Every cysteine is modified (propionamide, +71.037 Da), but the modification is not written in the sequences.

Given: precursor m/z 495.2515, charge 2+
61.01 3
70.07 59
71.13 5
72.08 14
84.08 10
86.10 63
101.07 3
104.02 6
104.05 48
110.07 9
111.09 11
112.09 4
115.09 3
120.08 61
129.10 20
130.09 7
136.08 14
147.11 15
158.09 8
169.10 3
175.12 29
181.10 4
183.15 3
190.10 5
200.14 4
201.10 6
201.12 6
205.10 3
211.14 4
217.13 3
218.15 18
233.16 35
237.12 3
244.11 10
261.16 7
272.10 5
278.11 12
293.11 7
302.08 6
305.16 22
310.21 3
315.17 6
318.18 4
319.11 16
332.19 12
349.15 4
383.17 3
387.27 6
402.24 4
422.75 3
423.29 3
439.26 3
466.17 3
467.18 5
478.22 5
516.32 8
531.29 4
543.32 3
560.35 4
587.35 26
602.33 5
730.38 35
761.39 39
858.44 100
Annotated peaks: 175.12 -> y_1 +R, 387.27 -> y_3 +LV, 516.32 -> y_4 +E, 587.35 -> y_5 +A, 761.39 -> y_6 +C, 858.44 -> y_7 +P, 158.09 -> y_1-NH3, 201.10 -> a_2, 244.11 -> internal PC-CO, 272.10 -> internal PC, 70.07 -> immonium P, 72.08 -> immonium V, 86.10 -> immonium L/I, 104.05 -> immonium M, 112.09 -> immonium R-NH3
Best candidate: MPCAELVR 0.90
PTMs: only the fixed ones | Matched intensity: 49% | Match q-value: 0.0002 | Protein match: Insulin-like growth factor-binding protein 2 (IGFBP2, P18065) | Protein positions: 73-80 | Organism: Homo sapiens
Another precursor seems to contribute: LFGAAEVQR, 2+, precursor 495.77. Ions: 261.16 -> b_2, 318.18 -> b_3, 402.24 -> y_3, 531.29 -> y_4, 602.33 -> y_5, 730.38 -> y_7

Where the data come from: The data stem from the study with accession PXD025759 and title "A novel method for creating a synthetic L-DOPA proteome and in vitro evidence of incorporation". Sample species: Homo sapiens. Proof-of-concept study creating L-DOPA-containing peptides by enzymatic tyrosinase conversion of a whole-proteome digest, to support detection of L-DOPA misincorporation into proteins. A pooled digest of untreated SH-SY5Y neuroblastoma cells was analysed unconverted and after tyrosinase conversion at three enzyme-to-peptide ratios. Sample details: strain: SH-SY5Y; material: cell lysate tryptic digest (pooled, untreated cells); treatment: none (unconverted control digest); dose: none. The sample was digested using trypsin. Run on Q Exactive.